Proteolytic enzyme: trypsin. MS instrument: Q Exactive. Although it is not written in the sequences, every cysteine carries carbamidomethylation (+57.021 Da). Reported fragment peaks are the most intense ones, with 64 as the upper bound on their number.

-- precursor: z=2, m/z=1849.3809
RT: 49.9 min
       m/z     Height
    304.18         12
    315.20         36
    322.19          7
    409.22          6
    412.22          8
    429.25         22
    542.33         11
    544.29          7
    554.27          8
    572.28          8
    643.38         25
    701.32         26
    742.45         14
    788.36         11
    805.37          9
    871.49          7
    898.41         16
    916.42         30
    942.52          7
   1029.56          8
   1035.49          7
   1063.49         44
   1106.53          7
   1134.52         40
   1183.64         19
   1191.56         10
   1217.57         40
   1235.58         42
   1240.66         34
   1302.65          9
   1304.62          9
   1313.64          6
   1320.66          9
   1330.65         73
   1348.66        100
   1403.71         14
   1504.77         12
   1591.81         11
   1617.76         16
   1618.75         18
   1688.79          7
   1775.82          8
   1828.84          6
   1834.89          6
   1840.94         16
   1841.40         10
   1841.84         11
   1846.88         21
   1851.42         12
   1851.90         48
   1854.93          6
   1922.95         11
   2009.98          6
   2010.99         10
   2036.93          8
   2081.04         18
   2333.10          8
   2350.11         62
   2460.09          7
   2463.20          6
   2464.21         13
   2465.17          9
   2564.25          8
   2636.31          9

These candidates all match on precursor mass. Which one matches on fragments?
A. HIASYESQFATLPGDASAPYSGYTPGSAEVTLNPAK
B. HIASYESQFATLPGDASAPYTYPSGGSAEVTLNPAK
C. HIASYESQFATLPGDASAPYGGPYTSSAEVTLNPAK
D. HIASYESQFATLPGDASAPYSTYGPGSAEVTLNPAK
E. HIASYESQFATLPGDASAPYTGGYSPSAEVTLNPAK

D, sequence HIASYESQFATLPGDASAPYSTYGPGSAEVTLNPAK. The number of matched b and y ions is 32 for A, 30 for B, 30 for C, 34 for D and 30 for E.

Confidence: 99%
Ion assignments: b12+ at 1348.66, b12-H2O+ at 1330.65, y24+ at 2350.11, y18+ at 1851.90, b9+ at 1063.49, b11+ at 1235.58, b10+ at 1134.52, b11-H2O+ at 1217.57, y3+ at 315.20, y13+ at 1240.66, b8+ at 916.42, b6+ at 701.32, y6+ at 643.38, y4+ at 429.25, b18+ at 1846.88, y12+ at 1183.64, b15+ 13C at 1618.75, y21+ at 2081.04, b8-H2O+ at 898.41, b15+ at 1617.76, y14+ at 1403.71, y7+ at 742.45, y25+ 13C at 2464.21, b3-H2O+ at 304.18, y15+ at 1504.77, y16+ at 1591.81, b7+ at 788.36, y19+ at 1922.95, y5+ at 542.33, y20+ 13C at 2010.99, a12+ at 1320.66, y26+ at 2564.25, y4-NH3+ at 412.22, y24-NH3+ at 2333.10, y10+ at 1029.56, b5+ at 572.28, b5-H2O+ at 554.27, b17+ at 1775.82, b16+ at 1688.79, y9+ at 942.52, y8+ at 871.49, b3+ at 322.19, a9+ at 1035.49, a5+ at 544.29, a10+ at 1106.53, b4+ at 409.22, b18-H2O+ at 1828.84, y25+ at 2463.20, y18-NH3+ at 1834.89, y20+ at 2009.98